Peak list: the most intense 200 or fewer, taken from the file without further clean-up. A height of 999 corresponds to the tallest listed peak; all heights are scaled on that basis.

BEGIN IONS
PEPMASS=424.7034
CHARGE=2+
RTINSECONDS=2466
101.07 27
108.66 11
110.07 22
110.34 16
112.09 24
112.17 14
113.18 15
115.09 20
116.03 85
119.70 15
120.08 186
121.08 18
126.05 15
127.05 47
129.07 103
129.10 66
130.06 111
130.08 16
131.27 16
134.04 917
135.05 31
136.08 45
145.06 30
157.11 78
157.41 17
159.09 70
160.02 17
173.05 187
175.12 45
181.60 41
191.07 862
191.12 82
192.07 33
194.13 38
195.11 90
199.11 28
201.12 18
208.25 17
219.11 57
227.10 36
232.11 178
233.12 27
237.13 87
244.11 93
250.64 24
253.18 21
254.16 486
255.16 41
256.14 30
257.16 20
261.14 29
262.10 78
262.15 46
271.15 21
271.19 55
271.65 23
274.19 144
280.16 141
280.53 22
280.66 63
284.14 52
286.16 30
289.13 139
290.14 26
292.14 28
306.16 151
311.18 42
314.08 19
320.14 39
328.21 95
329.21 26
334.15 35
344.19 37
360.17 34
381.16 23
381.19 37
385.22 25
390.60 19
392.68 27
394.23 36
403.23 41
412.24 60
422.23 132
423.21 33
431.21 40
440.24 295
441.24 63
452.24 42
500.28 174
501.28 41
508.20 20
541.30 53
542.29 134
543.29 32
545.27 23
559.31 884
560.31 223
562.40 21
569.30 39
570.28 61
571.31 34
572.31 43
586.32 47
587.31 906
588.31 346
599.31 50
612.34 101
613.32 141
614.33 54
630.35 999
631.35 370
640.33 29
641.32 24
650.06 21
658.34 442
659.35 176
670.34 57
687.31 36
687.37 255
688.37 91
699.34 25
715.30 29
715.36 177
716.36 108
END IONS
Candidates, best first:
1) RPWFAGD, probability 0.95
Formula: C40H53N11O10; Calculated monoisotopic mass: 847.3977 Da; Explained intensity: 72%; Bonds covered: 5 of 6; Precursor neutral mass: 847.392 Da; Cleavage: one end was not made by the enzyme; Residues whose order the peaks leave open: R1-P2
Peaks accounted for: {"101.07": "internal AG-CO", "112.09": "imm. R-NH3", "116.03": "y1-H2O", "120.08": "imm. F", "121.08": "imm. F iso1", "129.07": "internal AG", "134.04": "y1", "135.05": "y1 iso1", "159.09": "imm. W", "173.05": "y2-H2O", "191.07": "y2", "191.12": "internal FA-CO", "192.07": "y2 iso1", "219.11": "internal FA", "237.13": "b2-NH3", "254.16": "b2", "255.16": "b2 iso1", "256.14": "internal PW-CO", "262.10": "y3", "284.14": "internal PW", "306.16": "internal WF-CO", "334.15": "internal WF", "412.24": "a3", "422.23": "b3-H2O", "431.21": "internal PWF", "440.24": "b3", "441.24": "b3 iso1", "559.31": "a4", "560.31": "a4 iso1", "569.30": "b4-H2O", "570.28": "b4-NH3", "587.31": "b4", "588.31": "b4 iso1", "630.35": "a5", "631.35": "a5 iso1", "640.33": "b5-H2O", "641.32": "b5-NH3", "658.34": "b5", "659.35": "b5 iso1", "687.37": "a6", "688.37": "a6 iso1", "715.36": "b6", "716.36": "b6 iso1"}

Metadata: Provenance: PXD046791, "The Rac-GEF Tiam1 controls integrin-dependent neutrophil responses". Source organism: Mus musculus. Conditions of this sample: material: neutrophils; treatment: fMLP; bait GST-Rac1-G15A; extract: GST-Rac1-G15A pull-down, high-pH reversed-phase fractions. The protease here was trypsin. Instrument: Orbitrap Fusion Lumos, HCD.